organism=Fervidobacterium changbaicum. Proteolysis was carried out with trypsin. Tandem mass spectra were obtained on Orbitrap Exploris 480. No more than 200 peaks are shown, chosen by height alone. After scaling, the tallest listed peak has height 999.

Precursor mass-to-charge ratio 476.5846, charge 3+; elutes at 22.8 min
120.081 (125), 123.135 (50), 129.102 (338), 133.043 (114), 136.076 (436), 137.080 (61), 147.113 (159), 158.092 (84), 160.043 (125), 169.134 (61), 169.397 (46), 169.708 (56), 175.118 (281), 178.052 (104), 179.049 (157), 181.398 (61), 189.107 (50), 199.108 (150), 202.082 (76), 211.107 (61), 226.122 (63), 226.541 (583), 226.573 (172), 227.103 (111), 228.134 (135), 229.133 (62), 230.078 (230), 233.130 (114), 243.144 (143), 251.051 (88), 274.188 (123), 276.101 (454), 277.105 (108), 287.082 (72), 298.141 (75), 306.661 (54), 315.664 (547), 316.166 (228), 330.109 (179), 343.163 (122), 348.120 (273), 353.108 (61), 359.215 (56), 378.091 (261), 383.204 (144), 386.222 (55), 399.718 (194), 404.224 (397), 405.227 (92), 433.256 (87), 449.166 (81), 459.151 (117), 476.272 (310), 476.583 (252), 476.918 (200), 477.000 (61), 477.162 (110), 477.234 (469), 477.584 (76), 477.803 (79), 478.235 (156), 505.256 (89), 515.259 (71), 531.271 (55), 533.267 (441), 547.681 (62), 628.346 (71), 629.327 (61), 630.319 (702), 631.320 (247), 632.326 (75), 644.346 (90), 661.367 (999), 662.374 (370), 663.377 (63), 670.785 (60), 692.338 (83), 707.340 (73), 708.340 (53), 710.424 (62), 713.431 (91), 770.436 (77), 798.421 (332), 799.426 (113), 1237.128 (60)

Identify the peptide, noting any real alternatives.
RLYLDHPEASAR
Reliability: 99%
Runners-up: none

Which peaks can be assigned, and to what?
136.08 -> imm. Y, 137.08 -> imm. Y+i, 158.09 -> y(1)-NH3, 175.12 -> y(1), 199.11 -> int. PE-CO, 227.10 -> int. PE, 298.14 -> int. PEA, 306.66 -> y(6)-H2O²⁺, 315.66 -> y(6)²⁺, 316.17 -> y(6)²⁺+i, 399.72 -> b(6)²⁺, 404.22 -> y(4), 405.23 -> y(4)+i, 433.26 -> b(3), 476.58 -> parent³⁺, 476.92 -> parent³⁺+i, 515.26 -> y(5)-H2O, 533.27 -> y(5), 630.32 -> y(6), 631.32 -> y(6)+i, 632.33 -> y(6)+2i, 644.35 -> b(5)-NH3, 661.37 -> b(5), 662.37 -> b(5)+i, 663.38 -> b(5)+2i, 798.42 -> b(6), 799.43 -> b(6)+i

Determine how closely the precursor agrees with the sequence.
Since the calculated m/z is 476.5845, the error works out to +0.2 ppm.

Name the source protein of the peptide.
Maltodextrin glycosyltransferase (CBS1_04655, A0ABX5QSK9), residues 324 to 335.

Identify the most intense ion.
The peak at m/z 661.367 belongs to b(5), i.e. the first 5 residues (RLYLD), charge 1+.